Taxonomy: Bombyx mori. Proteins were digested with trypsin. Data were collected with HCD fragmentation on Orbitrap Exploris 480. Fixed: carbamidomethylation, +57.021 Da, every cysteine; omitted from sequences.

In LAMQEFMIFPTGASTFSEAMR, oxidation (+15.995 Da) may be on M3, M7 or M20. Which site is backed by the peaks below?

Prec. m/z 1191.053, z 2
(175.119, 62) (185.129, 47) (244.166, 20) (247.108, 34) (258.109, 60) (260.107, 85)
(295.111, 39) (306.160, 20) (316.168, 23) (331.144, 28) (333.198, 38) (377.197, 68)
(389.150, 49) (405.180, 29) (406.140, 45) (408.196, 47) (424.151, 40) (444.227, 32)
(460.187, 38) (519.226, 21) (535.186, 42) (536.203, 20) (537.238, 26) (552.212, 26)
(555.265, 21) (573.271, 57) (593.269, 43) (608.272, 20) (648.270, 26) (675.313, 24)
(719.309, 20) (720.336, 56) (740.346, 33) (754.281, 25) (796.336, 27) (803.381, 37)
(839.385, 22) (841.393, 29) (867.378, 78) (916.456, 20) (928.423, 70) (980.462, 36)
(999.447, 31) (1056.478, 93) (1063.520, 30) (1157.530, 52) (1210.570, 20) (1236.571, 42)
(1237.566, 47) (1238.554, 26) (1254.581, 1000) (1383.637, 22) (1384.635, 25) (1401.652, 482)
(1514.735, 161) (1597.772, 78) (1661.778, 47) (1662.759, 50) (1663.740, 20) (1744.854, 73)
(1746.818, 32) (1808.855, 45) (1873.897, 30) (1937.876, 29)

Answer: M7 (LAMQEFM[Oxidation]IFPTGASTFSEAMR). Judged by b5 at 573.271, b6 at 720.336 and y15 at 1661.778, the fit is to M7 and not to M3. Ion evidence (y12 at 1254.581, y13 at 1401.652 and y14 at 1514.735) fits M7, not M20.

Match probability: 99%
Matched peaks: y1 (175.119), b2 (185.129), QE internal (258.109), MQ internal (260.107), FM[Oxidation] internal (295.111), y2 (306.160), b3 (316.168), AMQ internal (331.144), y3 (377.197), MQE internal (389.150), QEF internal (405.180), FM[Oxidation]I internal (408.196), b4 (444.227), AMQE internal (460.187), EFM[Oxidation]I internal (537.238), QEFM[Oxidation] internal (552.212), b5-H2O (555.265), b5 (573.271), y5 (593.269), b6 (720.336), y6 (740.346), b7-CH4SO (803.381), a7 (839.385), y7 (841.393), b7 (867.378), b8-CH4SO (916.456), y8 (928.423), b8 (980.462), y9 (999.447), y10 (1056.478), y11 (1157.530), y12-H2O (1236.571), y12-NH3 (1237.566), y12 (1254.581), y13-H2O (1383.637), y13-NH3 (1384.635), y13 (1401.652), y14 (1514.735), y15-CH4SO (1597.772), y15 (1661.778), y16 (1808.855), y17 (1937.876)